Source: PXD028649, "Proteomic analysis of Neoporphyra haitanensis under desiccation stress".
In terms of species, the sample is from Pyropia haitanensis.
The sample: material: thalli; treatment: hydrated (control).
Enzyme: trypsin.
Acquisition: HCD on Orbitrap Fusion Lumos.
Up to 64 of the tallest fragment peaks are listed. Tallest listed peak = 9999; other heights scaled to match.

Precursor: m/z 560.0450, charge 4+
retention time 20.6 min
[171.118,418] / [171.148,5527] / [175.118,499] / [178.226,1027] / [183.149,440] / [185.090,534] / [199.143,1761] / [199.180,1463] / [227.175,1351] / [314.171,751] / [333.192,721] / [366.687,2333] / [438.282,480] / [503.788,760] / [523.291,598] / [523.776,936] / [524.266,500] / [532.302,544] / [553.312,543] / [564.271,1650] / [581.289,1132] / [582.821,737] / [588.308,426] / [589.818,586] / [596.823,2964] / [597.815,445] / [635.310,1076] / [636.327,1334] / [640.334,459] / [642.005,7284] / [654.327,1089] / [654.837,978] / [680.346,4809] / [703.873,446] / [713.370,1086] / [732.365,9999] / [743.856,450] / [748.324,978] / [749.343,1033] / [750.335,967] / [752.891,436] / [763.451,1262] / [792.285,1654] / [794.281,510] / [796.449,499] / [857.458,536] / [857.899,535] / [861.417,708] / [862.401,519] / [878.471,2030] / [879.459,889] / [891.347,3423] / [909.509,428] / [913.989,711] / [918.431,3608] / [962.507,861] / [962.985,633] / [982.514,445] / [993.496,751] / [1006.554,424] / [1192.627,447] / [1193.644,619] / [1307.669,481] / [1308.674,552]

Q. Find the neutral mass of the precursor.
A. The value is 2236.151 Da, the product of (m/z − 1.00728) and 4.

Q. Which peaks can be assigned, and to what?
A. a2 at 171.148; y1 at 175.118; b2 at 199.143; b3 at 314.171; y7++ at 366.687; int PLAR at 438.282; y5 at 564.271; y11++ at 581.289; y6 at 635.310; y18+++ at 642.005; y19+++ at 680.346; y20+++ at 713.370; y7 at 732.365; y14++ at 743.856; y8 at 861.417; y17++ at 913.989; y9 at 918.431; y18++ at 962.507

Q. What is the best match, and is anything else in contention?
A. {"VVDPLARPIDDKGEPASNSTR": "very strong"}

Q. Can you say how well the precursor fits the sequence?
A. Computed m/z 560.0435, giving +2.7 ppm error.